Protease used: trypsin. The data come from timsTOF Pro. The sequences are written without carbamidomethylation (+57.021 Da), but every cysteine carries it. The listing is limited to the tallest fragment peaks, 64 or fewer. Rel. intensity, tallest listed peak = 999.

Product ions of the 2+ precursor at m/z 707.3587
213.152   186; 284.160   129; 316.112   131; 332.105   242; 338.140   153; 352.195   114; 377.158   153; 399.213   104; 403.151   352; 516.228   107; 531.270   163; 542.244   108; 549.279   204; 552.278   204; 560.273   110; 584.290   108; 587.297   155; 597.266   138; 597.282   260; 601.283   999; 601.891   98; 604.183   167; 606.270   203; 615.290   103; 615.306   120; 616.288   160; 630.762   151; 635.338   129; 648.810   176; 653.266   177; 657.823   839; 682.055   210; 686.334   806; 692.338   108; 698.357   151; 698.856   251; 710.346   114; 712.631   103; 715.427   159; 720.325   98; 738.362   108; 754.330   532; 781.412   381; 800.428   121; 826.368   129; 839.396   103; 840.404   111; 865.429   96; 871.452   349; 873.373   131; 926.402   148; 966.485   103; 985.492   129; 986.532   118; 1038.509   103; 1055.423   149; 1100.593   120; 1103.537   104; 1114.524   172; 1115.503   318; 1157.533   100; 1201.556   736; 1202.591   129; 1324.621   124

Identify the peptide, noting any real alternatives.
VLSEDAIHTATEK - 0.99

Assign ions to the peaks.
| m/z | ion |
|---|---|
| 316.112 | internal EDA |
| 332.105 | internal SED |
| 352.195 | internal IHT |
| 531.270 | y5-H2O+ |
| 549.279 | y5+ |
| 587.297 | a6+ |
| 597.282 | b6-H2O+ |
| 601.283 | y11++ |
| 615.290 | b6+ |
| 648.810 | y12-H2O++ |
| 657.823 | y12++ |
| 686.334 | y6+ |
| 698.357 | prec-H2O++ |
| 698.856 | prec-NH3++ |
| 781.412 | y7-H2O+ |
| 865.429 | b8+ |
| 966.485 | b9+ |
| 985.492 | y9+ |
| 1114.524 | y10+ |
| 1201.556 | y11+ |

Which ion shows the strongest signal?
It is y11++ at m/z 601.283: the last 11 residues (SEDAIHTATEK), charge 2+.

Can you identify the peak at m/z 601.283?
The peak at m/z 601.283 comes from y11++, that is, the last 11 residues (SEDAIHTATEK), charge 2+.

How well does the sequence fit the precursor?
Taking 707.3646 as the calculated m/z, the error equals -8.4 ppm.